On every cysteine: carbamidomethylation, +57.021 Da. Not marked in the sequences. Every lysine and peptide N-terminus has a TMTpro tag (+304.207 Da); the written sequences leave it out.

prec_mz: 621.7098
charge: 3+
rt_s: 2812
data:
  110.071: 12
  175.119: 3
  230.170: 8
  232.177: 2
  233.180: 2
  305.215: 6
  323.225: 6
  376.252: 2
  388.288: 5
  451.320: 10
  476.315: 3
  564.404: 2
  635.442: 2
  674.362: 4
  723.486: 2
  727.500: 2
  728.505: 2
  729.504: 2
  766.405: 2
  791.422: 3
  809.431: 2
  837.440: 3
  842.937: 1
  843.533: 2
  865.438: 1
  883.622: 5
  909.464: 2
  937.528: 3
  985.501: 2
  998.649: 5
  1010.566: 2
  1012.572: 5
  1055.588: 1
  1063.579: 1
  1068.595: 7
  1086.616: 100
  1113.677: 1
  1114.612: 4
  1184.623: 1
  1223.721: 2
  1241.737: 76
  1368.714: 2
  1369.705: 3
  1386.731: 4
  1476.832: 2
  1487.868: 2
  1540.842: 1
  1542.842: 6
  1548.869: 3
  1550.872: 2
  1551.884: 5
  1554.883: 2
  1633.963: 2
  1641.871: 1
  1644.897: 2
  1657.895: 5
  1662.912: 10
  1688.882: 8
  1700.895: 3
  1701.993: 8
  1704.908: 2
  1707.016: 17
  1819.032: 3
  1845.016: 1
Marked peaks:
- 451.320: y1
- 883.622: y2
- 1487.868: y7
- 376.252: b1
- 909.464: b5
- 305.215: tag ion
Suggested sequence: AFQEEAKK (probable, 90%)
Molecular formula: C66[13C]21H142N14[15N]6O23 | Calculated mass: 1862.1083 Da | Precursor mass error: -0.4 ppm | Intensity explained: 7% | Species: Rattus norvegicus | Order not shown by the fragments: F2-E5

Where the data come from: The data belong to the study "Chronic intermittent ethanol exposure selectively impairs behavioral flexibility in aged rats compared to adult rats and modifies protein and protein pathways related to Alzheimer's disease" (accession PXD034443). The material is from Rattus norvegicus. Recorded for this sample: material: hippocampus; time: young adult (8 weeks old at start); tmt mix: ethanol gavage and water gavage rats; fraction: 6. Proteolysis was carried out with trypsin. Analysis was carried out on Q Exactive HF.